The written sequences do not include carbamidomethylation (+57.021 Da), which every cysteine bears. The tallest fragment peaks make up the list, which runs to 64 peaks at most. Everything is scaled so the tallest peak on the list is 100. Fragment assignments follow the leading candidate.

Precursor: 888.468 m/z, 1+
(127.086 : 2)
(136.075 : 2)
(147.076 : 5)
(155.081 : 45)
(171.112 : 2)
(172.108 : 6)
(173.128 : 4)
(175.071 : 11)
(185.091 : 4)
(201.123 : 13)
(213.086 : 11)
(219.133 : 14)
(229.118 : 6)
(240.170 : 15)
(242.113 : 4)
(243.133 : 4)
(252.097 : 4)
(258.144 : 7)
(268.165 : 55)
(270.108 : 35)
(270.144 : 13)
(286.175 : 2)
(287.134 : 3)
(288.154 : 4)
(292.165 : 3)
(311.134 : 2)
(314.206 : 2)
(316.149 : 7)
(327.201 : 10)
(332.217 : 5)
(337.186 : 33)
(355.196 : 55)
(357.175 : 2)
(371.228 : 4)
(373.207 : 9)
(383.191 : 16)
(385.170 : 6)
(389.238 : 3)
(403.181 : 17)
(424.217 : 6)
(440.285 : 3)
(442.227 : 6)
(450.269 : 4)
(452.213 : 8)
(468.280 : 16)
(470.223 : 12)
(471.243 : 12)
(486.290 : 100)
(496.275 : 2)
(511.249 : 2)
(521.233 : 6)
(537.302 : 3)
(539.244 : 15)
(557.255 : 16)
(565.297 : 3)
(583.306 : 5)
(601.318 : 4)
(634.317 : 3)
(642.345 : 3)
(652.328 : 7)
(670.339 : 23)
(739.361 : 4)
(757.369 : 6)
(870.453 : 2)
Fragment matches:
  219.133 y(2)
  332.217 y(3)
  389.238 y(4)
  486.290 y(5)
  601.318 y(6)
  175.071 b(2)
  288.154 b(3)
  403.181 b(4)
  557.255 b(6)
  670.339 b(7)
  757.369 b(8)
  201.123 y(2)-H2O
  314.206 y(3)-H2O
  371.228 y(4)-H2O
  468.280 y(5)-H2O
  583.306 y(6)-H2O
  385.170 b(4)-H2O
  539.244 b(6)-H2O
  652.328 b(7)-H2O
  739.361 b(8)-H2O
  147.076 a(2)
  642.345 a(7)
  870.453 p-H2O
  258.144 GLS internal
  268.165 PGL internal
  270.108 DPG internal
  316.149 SID internal
  355.196 PGLS internal
  383.191 IDPG internal
Possible sequences: {"SSIDPGLSI": "firm"}
Mods: none
Matched intensity: 64%
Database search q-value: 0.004
Source protein: Deoxynucleotidyltransferase terminal-interacting protein 2 (DNTTIP2, Q5QJE6)
Residues: 562-570
Stretches of unproven order: none

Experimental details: Conditions of this sample: organism: Homo sapiens infected with Mycobacterium bovis BCG; strain: THP-1; material: macrophage-like cells (PMA-differentiated); treatment: infection with BCG-GFP; extract: HLA class I-bound peptides (W6/32 immunoprecipitation); fraction: pooled odd HPLC fractions. Undigested sample; no protease applied. Acquisition instrument: Orbitrap Fusion Lumos.